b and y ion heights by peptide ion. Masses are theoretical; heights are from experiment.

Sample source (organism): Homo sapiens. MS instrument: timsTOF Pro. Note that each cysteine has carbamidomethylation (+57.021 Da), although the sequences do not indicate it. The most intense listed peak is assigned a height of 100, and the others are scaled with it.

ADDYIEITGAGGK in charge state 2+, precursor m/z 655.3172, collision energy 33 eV
261.156 : 24 y3,
302.098 : 55 b3,
332.193 : 32 y4,
389.214 : 26 y5,
465.162 : 49 b4,
490.262 : 50 y6,
578.246 : 13 b5,
603.346 : 45 y7,
707.288 : 37 b6,
732.389 : 100 y8,
820.372 : 19 b7,
845.473 : 43 y9,
978.441 : 14 b9,
1008.536 : 22 y10,
1123.563 : 18 y11

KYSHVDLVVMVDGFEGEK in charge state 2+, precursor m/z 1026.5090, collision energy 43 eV
516.257 : 76 b4,
615.325 : 85 b5,
666.309 : 100 y6,
843.436 : 81 b7,
1011.445 : 33 y9

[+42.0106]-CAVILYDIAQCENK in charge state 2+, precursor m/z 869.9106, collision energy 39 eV
373.154 : 100 b3,
390.198 : 81 y3,
749.325 : 93 y6,
877.412 : 39 b7,
1366.667 : 80 y11

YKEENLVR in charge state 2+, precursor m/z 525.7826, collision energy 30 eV
274.187 : 61 y2,
387.271 : 60 y3,
421.208 : 56 b3,
501.314 : 39 y4,
630.357 : 40 y5,
759.400 : 100 y6,
777.378 : 30 b6,
887.495 : 52 y7

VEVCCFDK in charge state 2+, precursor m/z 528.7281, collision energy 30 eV
409.208 : 100 y3,
569.239 : 64 y4,
729.269 : 63 y5,
828.338 : 77 y6,
957.380 : 69 y7

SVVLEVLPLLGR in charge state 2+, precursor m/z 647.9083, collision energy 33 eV
286.176 : 41 b3,
528.303 : 92 b5,
555.361 : 59 y5,
668.445 : 51 y6,
740.455 : 66 b7,
767.514 : 100 y7,
896.556 : 96 y8,
1009.640 : 79 y9,
1063.676 : 60 b10,
1108.709 : 24 y10